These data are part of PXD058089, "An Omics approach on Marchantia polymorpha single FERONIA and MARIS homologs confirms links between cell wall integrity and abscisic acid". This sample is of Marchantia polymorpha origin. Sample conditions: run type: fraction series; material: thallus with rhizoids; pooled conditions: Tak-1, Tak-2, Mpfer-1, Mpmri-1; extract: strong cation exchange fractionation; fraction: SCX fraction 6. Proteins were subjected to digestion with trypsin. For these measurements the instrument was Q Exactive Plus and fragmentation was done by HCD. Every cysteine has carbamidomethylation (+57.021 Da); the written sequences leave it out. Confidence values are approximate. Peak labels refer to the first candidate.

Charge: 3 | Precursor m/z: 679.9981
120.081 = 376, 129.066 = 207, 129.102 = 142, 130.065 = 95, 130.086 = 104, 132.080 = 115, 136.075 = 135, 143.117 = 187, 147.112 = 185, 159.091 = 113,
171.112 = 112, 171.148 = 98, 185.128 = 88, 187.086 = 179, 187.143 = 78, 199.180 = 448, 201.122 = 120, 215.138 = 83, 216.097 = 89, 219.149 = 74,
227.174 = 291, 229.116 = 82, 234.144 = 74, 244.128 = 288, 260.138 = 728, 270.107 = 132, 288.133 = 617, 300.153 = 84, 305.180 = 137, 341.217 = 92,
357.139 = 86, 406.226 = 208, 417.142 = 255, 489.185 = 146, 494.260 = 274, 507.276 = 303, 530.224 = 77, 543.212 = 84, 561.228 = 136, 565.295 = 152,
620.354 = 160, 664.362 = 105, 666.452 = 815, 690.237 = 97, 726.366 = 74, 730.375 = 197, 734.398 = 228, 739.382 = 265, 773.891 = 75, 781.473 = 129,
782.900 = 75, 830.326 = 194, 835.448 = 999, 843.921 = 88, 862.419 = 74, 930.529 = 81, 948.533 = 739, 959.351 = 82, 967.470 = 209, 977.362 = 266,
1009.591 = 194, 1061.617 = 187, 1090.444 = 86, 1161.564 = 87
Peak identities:
129.102: y1-H2O
130.086: y1-NH3
147.112: y1
159.091: imm W
187.143: internal LT-CO
199.180: internal IL-CO
215.138: internal LT
216.097: internal TN
227.174: internal IL
260.138: a2
270.107: internal PGD
288.133: b2
305.180: y3
357.139: internal DSPG
406.226: y4
417.142: internal PGDM(ox)
507.276: y5
530.224: internal PGDM(ox)I
543.212: b5-H2O
561.228: b5
620.354: y6
730.375: y14-H2O++
734.398: y7
739.382: y14++
773.891: y15-H2O++
782.900: y15++
830.326: b8
835.448: y8
930.529: y9-H2O
948.533: y9
959.351: b9-H2O
977.362: b9
1061.617: y10
1090.444: b10
Sequences that fit:
* TWADSPGDM(ox)ILTNLTTGTK [secure, 99%]
Modified residues: oxidation on M9; Formula: C87H140N22O32S; Theoretical neutral mass: 2036.9725 Da; Precursor mass error: -0.0 ppm; Bonds covered: 13 of 18; Observed mass: 2036.972 Da; Stretches of unproven order: T1-W2, A3-D4, P6-D8, G17-T18
Further peaks fit a co-eluting peptide: TSNPINVVFVSSEVAPYSK (3+), giving y2 234.144, y4 494.260, y5 565.295, y6 664.362, y9 967.470